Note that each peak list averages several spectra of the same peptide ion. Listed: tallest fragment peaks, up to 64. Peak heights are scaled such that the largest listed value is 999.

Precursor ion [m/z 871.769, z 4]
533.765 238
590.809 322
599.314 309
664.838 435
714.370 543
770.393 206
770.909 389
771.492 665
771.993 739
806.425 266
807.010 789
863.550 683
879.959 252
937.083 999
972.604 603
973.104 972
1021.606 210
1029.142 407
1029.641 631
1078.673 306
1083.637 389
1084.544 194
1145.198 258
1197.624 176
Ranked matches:
- VHWFSILNSLMVIAFLAGIVFVILLRTVRR (probable, 90%)
PTMs: none
Theoretical neutral mass: 3483.0468 Da
Cleavages seen: 10 of 29
Order not shown by the fragments: V1-I6, L7-S9, G18-R30
Ion assignments: y13(2+) at 771.492 | y14(2+) at 807.010 | y15(2+) at 863.550 | y16(2+) at 937.083 | y17(2+) at 972.604 | y18(2+) at 1029.142 | y19(2+) at 1078.673 | b6 at 770.393 | b9 at 1084.544 | b10 at 1197.624 | b10(2+) at 599.314 | b11(2+) at 664.838 | b12(2+) at 714.370 | b13(2+) at 770.909 | b14(2+) at 806.425 | b15(2+) at 879.959 | b9-H2O(2+) at 533.765 | y13(2+) iso1 at 771.993 | y17(2+) iso1 at 973.104 | y18(2+) iso1 at 1029.641

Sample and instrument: Species sampled: Zea mays. Tandem mass spectra were obtained by CID.